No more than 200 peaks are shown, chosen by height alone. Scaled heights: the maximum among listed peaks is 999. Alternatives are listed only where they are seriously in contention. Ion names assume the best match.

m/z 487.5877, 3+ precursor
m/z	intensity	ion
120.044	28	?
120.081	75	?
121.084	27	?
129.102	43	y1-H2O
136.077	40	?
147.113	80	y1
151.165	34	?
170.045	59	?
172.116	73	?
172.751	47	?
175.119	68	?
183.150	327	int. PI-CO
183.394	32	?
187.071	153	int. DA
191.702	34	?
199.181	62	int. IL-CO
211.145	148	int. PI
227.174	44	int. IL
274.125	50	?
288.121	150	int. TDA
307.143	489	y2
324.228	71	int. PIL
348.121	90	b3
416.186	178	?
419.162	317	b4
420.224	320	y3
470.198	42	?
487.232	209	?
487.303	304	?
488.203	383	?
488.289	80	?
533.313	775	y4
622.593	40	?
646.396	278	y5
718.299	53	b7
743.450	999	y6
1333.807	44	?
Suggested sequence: MTDAIGEPILLC(cam)K
Estimated confidence: 0.99
PTMs: carbamidomethylation on C12
Chemical formula: C63H109N15O20S2
Calculated mass: 1459.7415 Da
Mass error: -0.1 ppm
Matched intensity: 70%
Backbone bonds with an ion: 8 of 12
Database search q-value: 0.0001
Source protein: Asparagine--tRNA ligase, cytoplasmic (LOC113503013, A0A7E5WIQ6)
Protein positions: 433-445
Organism: Trichoplusia ni

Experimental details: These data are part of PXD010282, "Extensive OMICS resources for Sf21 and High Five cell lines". The study covers Spodoptera frugiperda and Trichoplusia ni. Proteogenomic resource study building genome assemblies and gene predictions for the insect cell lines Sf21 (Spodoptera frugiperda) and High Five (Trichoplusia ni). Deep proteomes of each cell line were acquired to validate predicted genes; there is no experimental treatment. For digestion, trypsin was used. Fragment m/z values are singly charged equivalents where a charge could be assigned, and as recorded otherwise.